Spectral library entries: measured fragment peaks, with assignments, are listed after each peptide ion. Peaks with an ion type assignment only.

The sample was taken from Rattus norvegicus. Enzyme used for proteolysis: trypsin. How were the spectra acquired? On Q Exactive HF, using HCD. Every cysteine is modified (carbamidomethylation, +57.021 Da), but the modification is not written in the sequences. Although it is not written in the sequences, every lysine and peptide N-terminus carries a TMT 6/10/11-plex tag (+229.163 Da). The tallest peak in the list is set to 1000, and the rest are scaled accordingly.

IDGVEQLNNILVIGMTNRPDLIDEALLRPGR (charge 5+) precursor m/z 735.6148
	101.072 (100) <imm Q>
	102.055 (182) <imm E>
	175.119 (60) <y1>
	185.165 (126) <internal LV-28>
	200.140 (107) <internal LN-28>
	213.160 (92) <internal LV>
	228.135 (182) <internal LN>
	229.093 (189) <internal NN>
	240.099 (125) <internal EQ-18>
	258.110 (88) <internal EQ>
	329.194 (88) <y3>
	342.177 (165) <internal LNN>
	343.256 (83) <b1>
	391.755 (132) <y7^2+>
	456.277 (236) <y8^2+>
	458.284 (73) <b2>
	515.302 (184) <b3>
	586.383 (94) <a4>
	614.372 (692) <b4>
	626.877 (119) <y11^2+>
	675.359 (229) <y18^3+>
	675.696 (337) <y18^3+ 13C>
	713.061 (395) <y19^3+>
	743.417 (481) <b5>
	746.082 (541) <y20^3+>
	783.776 (1000) <y21^3+>
	821.474 (151) <y22^3+>
	853.466 (73) <b6-18>
	854.470 (79) <b6-18 13C>
	859.482 (217) <y23^3+>
	871.477 (830) <b6>
	897.504 (123) <y24^3+>
	897.834 (240) <y24^3+ 13C>
	984.565 (243) <b7>
	1012.549 (108) <y18^2+>
	1060.566 (87) <y19-17^2+>
	1069.087 (104) <y19^2+>
	1118.621 (80) <y20^2+>
	1195.608 (58) <b9-17>
	1212.647 (148) <b9>
Probability: 0.99

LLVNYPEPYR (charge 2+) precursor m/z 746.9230
	112.087 (68) <imm R-17>
	136.076 (134) <imm Y>
	175.119 (531) <y1>
	227.101 (72) <internal PE>
	230.171 (1000) <whole tag>
	261.124 (114) <internal YP>
	315.259 (297) <a1>
	321.158 (86) <y2-17>
	343.255 (738) <b1>
	418.210 (393) <y3-17>
	428.346 (71) <a2>
	435.237 (869) <y3>
	456.340 (571) <b2>
	555.408 (362) <b3>
	644.298 (112) <y5-17>
	661.334 (190) <y5>
	669.460 (351) <b4>
	738.419 (113) <p-17^2+>
	804.518 (102) <a5>
	824.394 (106) <y6>
	832.516 (467) <b5>
	938.439 (222) <y7>
	1030.623 (128) <a7>
	1037.507 (292) <y8>
	1058.615 (467) <b7>
	1150.596 (401) <y9>
	1318.720 (74) <b9>
Probability: 0.99

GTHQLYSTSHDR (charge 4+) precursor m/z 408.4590
	101.071 (294) <imm Q>
	110.072 (1000) <imm H>
	112.088 (114) <imm R-17>
	136.076 (583) <imm Y>
	158.093 (80) <y1-17>
	175.119 (713) <y1>
	214.107 (181) <y3^2+>
	225.100 (63) <internal SH>
	230.171 (198) <whole tag>
	257.622 (74) <y4^2+>
	290.146 (211) <y2>
	327.183 (543) <b4^2+>
	351.664 (80) <y6^2+>
	360.246 (62) <a2>
	370.228 (91) <b2-18>
	383.724 (255) <b5^2+>
	388.235 (245) <b2>
	427.204 (241) <y3>
	465.258 (76) <b6^2+>
	496.230 (77) <y4-18>
	497.306 (111) <a3>
	514.238 (295) <y4>
	525.295 (356) <b3>
	615.285 (136) <y5>
	653.357 (71) <b4>
	702.317 (290) <y6>
	865.379 (142) <y7>
Probability: 0.99